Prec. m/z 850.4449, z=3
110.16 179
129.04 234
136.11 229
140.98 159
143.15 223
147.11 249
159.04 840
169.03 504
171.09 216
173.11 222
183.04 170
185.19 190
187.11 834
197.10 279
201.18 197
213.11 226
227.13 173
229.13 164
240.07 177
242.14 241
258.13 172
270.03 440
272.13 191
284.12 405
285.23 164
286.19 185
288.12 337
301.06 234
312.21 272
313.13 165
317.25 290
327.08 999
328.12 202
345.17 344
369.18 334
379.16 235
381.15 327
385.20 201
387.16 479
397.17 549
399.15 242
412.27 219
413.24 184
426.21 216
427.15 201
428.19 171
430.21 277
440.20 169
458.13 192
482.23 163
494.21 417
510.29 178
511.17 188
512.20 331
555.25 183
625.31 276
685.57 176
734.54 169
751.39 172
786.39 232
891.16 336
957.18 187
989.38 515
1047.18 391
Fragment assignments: [(159.04, "a2 or y3^2"), (187.11, "b2"), (989.38, "y18^2"), (345.17, "b4"), (288.12, "b3"), (891.16, "y16^2"), (317.25, "y3"), (430.21, "a5"), (625.31, "y11^2"), (147.11, "y1"), (458.13, "b5"), (555.25, "b6-H2O"), (751.39, "y7"), (440.20, "b5-H2O"), (734.54, "y13^2"), (229.13, "y2-NH3")]
Suggested sequence: DATGIDPVSLIAFDK[Carbamidomethyl]VVM[Oxidation]TADAVK
How sure: fair
Precursor neutral mass: 2548.313 Da

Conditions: Species sampled: Salmonella phage SPN3US. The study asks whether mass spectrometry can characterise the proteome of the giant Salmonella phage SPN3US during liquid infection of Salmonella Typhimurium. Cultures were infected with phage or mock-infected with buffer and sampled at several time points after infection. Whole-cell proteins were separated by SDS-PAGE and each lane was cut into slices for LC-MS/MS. Sample conditions: material: cells; medium: M9CA medium with glucose. The digestion used trypsin. The instrument in this experiment was Orbitrap Fusion Lumos. Fragment masses are of low resolution, good to about 0.5 m/z.